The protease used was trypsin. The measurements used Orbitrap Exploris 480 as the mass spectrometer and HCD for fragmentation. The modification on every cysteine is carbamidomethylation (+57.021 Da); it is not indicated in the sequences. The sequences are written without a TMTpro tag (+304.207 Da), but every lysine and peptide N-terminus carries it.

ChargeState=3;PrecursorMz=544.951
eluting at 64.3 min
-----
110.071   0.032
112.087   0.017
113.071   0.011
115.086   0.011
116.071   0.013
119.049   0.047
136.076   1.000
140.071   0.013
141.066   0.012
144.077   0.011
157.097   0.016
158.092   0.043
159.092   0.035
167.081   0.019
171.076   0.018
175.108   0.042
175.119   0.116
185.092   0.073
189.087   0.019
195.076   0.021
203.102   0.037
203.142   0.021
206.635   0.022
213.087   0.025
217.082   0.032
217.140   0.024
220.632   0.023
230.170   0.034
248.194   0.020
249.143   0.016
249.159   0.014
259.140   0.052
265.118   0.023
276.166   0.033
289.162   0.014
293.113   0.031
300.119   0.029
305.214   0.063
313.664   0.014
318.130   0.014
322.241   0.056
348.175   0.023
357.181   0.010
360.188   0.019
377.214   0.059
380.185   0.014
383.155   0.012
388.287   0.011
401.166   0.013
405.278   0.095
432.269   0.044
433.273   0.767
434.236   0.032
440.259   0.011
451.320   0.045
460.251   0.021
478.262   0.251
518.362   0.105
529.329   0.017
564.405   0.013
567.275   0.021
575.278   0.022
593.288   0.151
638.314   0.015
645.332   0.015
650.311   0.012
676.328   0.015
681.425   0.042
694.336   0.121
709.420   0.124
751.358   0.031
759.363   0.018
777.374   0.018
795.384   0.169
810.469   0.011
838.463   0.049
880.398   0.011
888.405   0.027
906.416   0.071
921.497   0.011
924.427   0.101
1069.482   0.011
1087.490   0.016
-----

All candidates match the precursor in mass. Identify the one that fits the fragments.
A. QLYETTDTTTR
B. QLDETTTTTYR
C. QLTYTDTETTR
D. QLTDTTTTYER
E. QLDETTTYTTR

It's A: QLYETTDTTTR. Tally of matched b and y ions: 12 for A, 3 for B, 6 for C, 3 for D and 5 for E.

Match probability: 0.99
Marked peaks: {"imm(R-NH3)": 112.087, "imm(Y)": 136.076, "y1-NH3": 158.092, "TT-CO internal": 175.108, "y1": 175.119, "TT-H2O internal": 185.092, "TD-CO internal": 189.087, "TT internal": 203.102, "TD internal": 217.082, "y2-NH3": 259.140, "YE-CO internal": 265.118, "y2": 276.166, "YE internal": 293.113, "TTD-H2O internal": 300.119, "cleaved tag": 305.214, "TTD internal": 318.130, "y3-NH3": 360.188, "y3": 377.214, "a1": 405.278, "b1": 433.273, "y4-H2O": 460.251, "y4": 478.262, "a2": 518.362, "b2-NH3": 529.329, "y5-H2O": 575.278, "y5": 593.288, "y6-H2O": 676.328, "a3": 681.425, "y6": 694.336, "b3": 709.420, "y7-H2O": 777.374, "y7": 795.384, "a4": 810.469, "b4": 838.463, "y8-H2O": 906.416, "b5-H2O": 921.497, "y8": 924.427, "y9-H2O": 1069.482, "y9": 1087.490}